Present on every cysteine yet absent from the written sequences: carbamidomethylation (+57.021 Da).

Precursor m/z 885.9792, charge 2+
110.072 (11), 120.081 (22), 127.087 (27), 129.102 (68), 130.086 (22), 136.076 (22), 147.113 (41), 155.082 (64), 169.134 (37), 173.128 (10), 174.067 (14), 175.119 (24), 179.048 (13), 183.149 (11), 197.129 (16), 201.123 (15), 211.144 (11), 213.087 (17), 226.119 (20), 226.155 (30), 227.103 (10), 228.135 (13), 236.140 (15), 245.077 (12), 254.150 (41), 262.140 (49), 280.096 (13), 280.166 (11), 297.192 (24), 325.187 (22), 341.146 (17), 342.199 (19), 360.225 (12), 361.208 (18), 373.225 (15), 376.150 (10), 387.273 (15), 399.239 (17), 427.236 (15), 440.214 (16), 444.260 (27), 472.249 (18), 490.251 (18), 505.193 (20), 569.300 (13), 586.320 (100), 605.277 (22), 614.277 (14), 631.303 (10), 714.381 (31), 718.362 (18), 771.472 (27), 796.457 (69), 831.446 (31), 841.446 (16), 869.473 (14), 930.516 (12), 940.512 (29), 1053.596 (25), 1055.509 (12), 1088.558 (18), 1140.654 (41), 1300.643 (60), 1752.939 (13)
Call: KTGTENPLVLIDEVDK 0.99
PTMs: none | Elemental formula: C77H131N19O28 | Calculated monoisotopic mass: 1769.9411 Da | Mass error: +1.6 ppm | Intensity explained: 31% | Backbone bonds with an ion: 9 of 15 | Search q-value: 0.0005 | Precursor neutral mass: 1769.944 Da
Labelled peaks: y1-H2O = 129.102, y1-NH3 = 130.086, y1 = 147.113, y2 = 262.140, internal NPL = 325.187, internal ENP = 341.146, y3 = 361.208, y4 = 490.251, y5 = 605.277, b6-NH3 = 614.277, b6 = 631.303, y6 = 718.362, y7 = 831.446, b8 = 841.446, y8 = 930.516, b9 = 940.512, b10 = 1053.596, y10 = 1140.654

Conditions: Organisms in this study: Spodoptera frugiperda and Trichoplusia ni. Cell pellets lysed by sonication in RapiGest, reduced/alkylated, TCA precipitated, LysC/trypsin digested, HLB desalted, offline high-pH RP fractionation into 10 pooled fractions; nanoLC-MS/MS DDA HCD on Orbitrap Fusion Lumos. Digestion of the proteins employed trypsin. Charge deconvolution was applied to those fragments whose charge was readable.